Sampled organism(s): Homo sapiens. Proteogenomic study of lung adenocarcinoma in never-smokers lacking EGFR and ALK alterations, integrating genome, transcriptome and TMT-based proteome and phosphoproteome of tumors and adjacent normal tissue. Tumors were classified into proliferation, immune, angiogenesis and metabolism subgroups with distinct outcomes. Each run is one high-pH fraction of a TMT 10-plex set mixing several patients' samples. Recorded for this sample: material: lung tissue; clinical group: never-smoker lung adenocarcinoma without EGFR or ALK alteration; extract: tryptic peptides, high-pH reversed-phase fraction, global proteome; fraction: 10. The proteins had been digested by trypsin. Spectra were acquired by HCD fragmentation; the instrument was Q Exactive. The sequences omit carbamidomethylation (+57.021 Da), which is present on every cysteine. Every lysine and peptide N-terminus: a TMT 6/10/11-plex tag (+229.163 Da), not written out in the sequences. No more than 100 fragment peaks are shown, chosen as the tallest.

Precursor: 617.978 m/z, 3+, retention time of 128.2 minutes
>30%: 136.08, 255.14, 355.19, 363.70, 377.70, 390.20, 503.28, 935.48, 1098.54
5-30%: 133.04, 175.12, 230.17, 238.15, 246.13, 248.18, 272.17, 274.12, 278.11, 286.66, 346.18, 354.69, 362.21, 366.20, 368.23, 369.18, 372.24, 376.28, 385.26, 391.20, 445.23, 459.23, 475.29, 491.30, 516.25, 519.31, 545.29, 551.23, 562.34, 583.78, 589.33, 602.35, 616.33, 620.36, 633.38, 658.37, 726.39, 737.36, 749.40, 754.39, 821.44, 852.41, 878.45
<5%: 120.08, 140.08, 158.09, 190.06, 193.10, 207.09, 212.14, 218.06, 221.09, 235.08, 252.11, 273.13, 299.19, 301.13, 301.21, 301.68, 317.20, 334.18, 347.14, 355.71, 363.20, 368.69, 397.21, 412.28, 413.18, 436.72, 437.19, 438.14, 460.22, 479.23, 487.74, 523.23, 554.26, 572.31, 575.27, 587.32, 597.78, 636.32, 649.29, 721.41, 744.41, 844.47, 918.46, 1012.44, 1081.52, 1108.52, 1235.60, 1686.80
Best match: CINHYGGYLCLPR
Posterior probability: 0.99
Mods: only the fixed ones
Molecular formula: C79[13C]4H127N22[15N]O21S2
Share of listed intensity explained: 64%
From protein: EGF-containing fibulin-like extracellular matrix protein 2 (EFEMP2, O95967)
Residues: 71-83
Precursor neutral mass: 1850.912 Da
Residues whose order the peaks leave open: none
Peak labels:
mz,ion
175.12,y1 +R
272.17,y2 +P
385.26,y3 +L
545.29,y4 +C
658.37,y5 +L
821.44,y6 +Y
878.45,y7 +G
935.48,y8 +G
1098.54,y9 +Y
1235.60,y10 +H
390.20,b1 +C
503.28,b2 +I
754.39,b4 +NH
377.70,b4 2+
459.23,b5 2+ +Y
487.74,b6 2+ +G
516.25,b7 2+ +G
597.78,b8 2+ +Y
158.09,y1-NH3
255.14,y2-NH3
368.23,y3-NH3
1081.52,y9-NH3
737.36,b4-NH3
368.69,b4-H2O 2+
369.18,b4-NH3 2+
479.23,b6-NH3 2+
362.21,a1
475.29,a2
589.33,a3
726.39,a4
193.10,int YG-CO
221.09,int YG
246.13,int LC-CO
252.11,int NH
273.13,int HY-CO
274.12,int LC
278.11,int YGG
301.13,int HY
334.18,int GYL
391.20,int GGYL
437.19,int YLC
133.04,imm. C(cam)
136.08,imm. Y
230.17,tag ion